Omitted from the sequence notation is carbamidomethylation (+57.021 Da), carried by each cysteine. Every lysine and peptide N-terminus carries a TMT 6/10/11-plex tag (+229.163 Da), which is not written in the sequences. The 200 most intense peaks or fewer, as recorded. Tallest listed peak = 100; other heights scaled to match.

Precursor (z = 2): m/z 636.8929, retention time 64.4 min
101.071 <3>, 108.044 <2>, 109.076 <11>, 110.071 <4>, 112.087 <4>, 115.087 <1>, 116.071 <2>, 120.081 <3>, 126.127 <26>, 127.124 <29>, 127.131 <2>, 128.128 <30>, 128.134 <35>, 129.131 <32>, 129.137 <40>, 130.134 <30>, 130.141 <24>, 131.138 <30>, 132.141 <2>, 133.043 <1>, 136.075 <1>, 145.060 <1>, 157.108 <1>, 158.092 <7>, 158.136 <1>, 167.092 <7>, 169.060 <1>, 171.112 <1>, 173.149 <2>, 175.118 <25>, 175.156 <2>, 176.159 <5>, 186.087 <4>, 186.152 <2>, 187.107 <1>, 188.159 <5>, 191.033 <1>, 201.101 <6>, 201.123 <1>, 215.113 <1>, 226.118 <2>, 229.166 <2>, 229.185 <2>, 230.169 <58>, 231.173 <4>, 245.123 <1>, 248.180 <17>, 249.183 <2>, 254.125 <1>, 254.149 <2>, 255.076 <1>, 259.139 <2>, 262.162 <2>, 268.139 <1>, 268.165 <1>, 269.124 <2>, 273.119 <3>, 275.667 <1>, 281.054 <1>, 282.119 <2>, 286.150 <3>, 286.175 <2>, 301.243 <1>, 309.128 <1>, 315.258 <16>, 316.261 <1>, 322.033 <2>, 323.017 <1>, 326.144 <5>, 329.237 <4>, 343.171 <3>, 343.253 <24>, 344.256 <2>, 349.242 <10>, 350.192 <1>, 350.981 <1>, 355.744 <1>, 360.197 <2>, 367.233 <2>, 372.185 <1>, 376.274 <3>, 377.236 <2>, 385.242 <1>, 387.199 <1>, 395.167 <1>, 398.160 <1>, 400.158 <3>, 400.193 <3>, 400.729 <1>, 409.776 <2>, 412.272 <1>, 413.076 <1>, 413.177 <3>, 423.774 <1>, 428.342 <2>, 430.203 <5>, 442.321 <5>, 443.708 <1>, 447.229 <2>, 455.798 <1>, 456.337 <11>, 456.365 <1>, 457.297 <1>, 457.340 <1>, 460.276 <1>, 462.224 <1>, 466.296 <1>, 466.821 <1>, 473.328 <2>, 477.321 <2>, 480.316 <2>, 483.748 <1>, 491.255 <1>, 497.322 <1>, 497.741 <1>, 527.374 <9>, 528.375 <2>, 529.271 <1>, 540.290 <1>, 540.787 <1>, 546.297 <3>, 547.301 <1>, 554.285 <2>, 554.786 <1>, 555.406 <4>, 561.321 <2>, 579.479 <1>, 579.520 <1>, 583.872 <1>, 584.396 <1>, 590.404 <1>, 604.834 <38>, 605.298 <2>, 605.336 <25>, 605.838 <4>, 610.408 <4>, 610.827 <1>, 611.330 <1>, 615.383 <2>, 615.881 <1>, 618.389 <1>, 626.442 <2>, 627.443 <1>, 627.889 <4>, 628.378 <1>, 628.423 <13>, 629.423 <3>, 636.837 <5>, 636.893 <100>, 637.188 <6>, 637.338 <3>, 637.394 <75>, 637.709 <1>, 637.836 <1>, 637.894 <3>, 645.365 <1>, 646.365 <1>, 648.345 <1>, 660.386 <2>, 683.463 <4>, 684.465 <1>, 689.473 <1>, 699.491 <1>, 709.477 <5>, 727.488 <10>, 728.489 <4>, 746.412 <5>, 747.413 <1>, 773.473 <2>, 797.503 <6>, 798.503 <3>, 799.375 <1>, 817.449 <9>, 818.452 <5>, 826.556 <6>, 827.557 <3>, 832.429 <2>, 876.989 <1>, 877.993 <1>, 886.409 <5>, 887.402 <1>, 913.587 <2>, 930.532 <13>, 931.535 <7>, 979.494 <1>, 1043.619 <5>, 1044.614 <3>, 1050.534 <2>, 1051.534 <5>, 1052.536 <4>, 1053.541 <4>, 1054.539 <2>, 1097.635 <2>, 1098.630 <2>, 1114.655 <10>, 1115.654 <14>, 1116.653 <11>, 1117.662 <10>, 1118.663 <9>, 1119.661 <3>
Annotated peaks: imm Q = 101.071 | imm R-NH3 = 112.087 | tag reporter = 126.127 | tag reporter = 127.124 | tag reporter = 127.131 | tag reporter = 128.128 | tag reporter = 128.134 | tag reporter = 129.131 | tag reporter = 129.137 | tag reporter = 130.134 | tag reporter = 130.141 | tag reporter = 131.138 | tag reporter 13C = 132.141 | y1-H2O+ = 157.108 | y1-NH3+ = 158.092 | y1+ = 175.118 | intact tag = 230.169 | intact tag 13C = 231.173 | LAT-H2O internal = 268.165 | SGQ internal = 273.119 | y2-NH3+ = 286.150 | LAT internal = 286.175 | a1+ = 315.258 | a1+ 13C = 316.261 | y3-NH3+ = 343.171 | b1+ = 343.253 | b1+ 13C = 344.256 | y3+ = 360.197 | VSGQ internal = 372.185 | LATV internal = 385.242 | a2+ = 428.342 | y4-NH3+ = 430.203 | y4+ = 447.229 | b2+ = 456.337 | b2+ 13C = 457.340 | b3+ = 527.374 | b3+ 13C = 528.375 | y5-NH3+ = 529.271 | y5+ = 546.297 | y5+ 13C = 547.301 | b4-H2O+ = 610.408 | p-H2O++ = 627.889 | p-NH3++ = 628.378 | b4+ = 628.423 | b4+ 13C = 629.423 | p++ = 636.893 | p++ 13C = 637.394 | p++ 13C2 = 637.894 | y6+ = 645.365 | y6+ 13C = 646.365 | a5+ = 699.491 | b5-H2O+ = 709.477 | b5+ = 727.488 | b5+ 13C = 728.489 | y7+ = 746.412 | y7+ 13C = 747.413 | y8+ = 817.449 | y8+ 13C = 818.452 | b6+ = 826.556 | b6+ 13C = 827.557 | b7+ = 913.587 | y9+ = 930.532 | y9+ 13C = 931.535
Assignment: LLATVVSGQR
Match confidence: 99%
Mods: only the fixed ones; Chemical formula: C53[13C]4H102N15[15N]O16; Calculated monoisotopic mass: 1271.7764 Da; Mass error: -4.1 ppm; Cleavages seen: 8 of 9; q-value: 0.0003

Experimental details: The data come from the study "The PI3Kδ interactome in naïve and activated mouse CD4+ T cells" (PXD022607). Organism(s): Mus musculus. Sample conditions: material: CD4+ T cell blasts; extract: streptavidin affinity purification; mixed: p110δ-AviTag vs control pull-down, unstimulated vs TCR-stimulated. Peptides were generated by digestion with trypsin. Spectra were recorded on Q Exactive Plus using HCD fragmentation.